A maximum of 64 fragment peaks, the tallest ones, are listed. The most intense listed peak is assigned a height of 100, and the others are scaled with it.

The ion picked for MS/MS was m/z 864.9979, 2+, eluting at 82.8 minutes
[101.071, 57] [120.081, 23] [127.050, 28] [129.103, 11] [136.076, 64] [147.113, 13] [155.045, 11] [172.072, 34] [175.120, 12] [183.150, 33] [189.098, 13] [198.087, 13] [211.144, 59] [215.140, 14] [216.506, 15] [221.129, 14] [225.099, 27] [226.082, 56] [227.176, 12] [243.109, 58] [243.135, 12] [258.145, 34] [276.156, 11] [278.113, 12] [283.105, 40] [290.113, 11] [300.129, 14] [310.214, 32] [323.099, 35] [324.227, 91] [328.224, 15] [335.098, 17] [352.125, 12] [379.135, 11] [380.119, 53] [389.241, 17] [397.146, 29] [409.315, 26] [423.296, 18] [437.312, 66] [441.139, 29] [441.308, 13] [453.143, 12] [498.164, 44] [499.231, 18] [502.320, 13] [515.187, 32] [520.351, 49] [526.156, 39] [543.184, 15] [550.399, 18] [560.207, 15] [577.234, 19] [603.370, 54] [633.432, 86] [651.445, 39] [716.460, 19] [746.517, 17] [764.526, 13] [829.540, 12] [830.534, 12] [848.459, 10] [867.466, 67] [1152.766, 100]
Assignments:
imm(Q): 101.071
y1-H2O: 129.103
imm(Y): 136.076
y1: 147.113
b2-NH3: 155.045
b2: 172.072
y2-H2O: 258.145
y2: 276.156
b3-NH3: 283.105
b3: 300.129
internal-LLT-H2O: 310.214
internal-PLL: 324.227
internal-LLT: 328.224
y3: 389.241
b4-NH3: 397.146
internal-PLLL: 437.312
internal-LLLT: 441.308
y4: 502.320
internal-PLLLL: 550.399
b5-NH3: 560.207
b5: 577.234
y5: 603.370
internal-PLLLLT: 651.445
y6: 716.460
y7: 829.540
y10: 1152.766
Candidate: GNQNYPLLLLTLLEK
Estimated probability: 99%
Modified residues: none; Molecular formula: C80H133N19O23; Precursor mass error: -0.5 ppm; Share of listed intensity explained: 45%; Bonds covered: 10 of 14; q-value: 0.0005; Source protein: Exportin-2 (Cse1l, Q9ERK4); Measured neutral mass: 1727.981 Da

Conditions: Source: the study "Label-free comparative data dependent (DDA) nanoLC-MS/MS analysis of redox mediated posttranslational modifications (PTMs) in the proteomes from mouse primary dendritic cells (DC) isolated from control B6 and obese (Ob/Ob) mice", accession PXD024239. Species sampled: Mus musculus. The study asks whether obesity and type 2 diabetes-like metabolic conditions increase glycation, glycoxidation and carbonylation of proteins in antigen presenting cells. Dendritic cells were isolated from leptin-deficient Ob/Ob mice and age-matched C57BL/6 controls in biological triplicates, and label-free bottom-up proteomics mapped redox-mediated post-translational modifications. Splenic dendritic cells (Flt3-L expanded) lysed; reduced (TCEP), alkylated (iodoacetamide), digested with Lys-C, trypsin and Glu-C; C18 desalted. Easy nLC 1000, 120 min gradient, Q Exactive HF positive DDA top15 HCD; technical duplicates. The protease here was trypsin. Mass spectrometer: Q Exactive HF.